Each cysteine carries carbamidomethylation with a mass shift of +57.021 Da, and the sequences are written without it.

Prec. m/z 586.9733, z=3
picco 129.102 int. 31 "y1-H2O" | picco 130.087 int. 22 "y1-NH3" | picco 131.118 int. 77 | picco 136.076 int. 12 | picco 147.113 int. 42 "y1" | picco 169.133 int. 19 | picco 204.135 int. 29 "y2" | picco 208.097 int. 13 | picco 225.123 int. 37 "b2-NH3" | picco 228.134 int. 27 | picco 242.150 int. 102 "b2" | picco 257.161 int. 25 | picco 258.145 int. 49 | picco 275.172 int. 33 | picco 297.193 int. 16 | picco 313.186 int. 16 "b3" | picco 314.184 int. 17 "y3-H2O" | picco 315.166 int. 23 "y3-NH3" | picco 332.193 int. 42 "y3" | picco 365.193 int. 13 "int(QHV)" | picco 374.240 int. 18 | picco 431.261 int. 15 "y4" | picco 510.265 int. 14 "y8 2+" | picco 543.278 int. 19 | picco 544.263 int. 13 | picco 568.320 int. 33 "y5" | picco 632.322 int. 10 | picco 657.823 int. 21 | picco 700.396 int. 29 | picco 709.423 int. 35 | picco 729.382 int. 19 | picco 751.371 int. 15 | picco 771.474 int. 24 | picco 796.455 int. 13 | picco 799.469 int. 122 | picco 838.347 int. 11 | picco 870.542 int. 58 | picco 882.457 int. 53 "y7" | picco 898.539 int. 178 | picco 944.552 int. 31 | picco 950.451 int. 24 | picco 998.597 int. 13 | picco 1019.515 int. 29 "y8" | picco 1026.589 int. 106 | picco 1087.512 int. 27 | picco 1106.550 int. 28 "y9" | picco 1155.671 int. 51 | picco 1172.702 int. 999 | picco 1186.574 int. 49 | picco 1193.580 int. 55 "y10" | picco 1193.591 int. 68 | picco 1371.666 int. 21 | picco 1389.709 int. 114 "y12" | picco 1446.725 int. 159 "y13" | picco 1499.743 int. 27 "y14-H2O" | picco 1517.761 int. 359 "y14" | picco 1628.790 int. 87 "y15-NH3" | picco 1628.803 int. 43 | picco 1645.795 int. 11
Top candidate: LQAGPVSSHWQHVQGK 99%
Modifications: none; Calculated mass: 1757.8962 Da; Precursor mass error: +1.1 ppm; Explained intensity: 37%; Bond coverage: 12 of 15; Measured neutral mass: 1757.898 Da; Order not fixed by the main ion series: L1-Q2, P5-V6, W10-Q11

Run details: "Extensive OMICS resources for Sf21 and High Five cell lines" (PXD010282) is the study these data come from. Organisms in this study: Spodoptera frugiperda and Trichoplusia ni. The peptides come from proteins digested with trypsin. These are deconvoluted peaks, so an ion of higher charge, the precursor included, can appear at its 1+ m/z.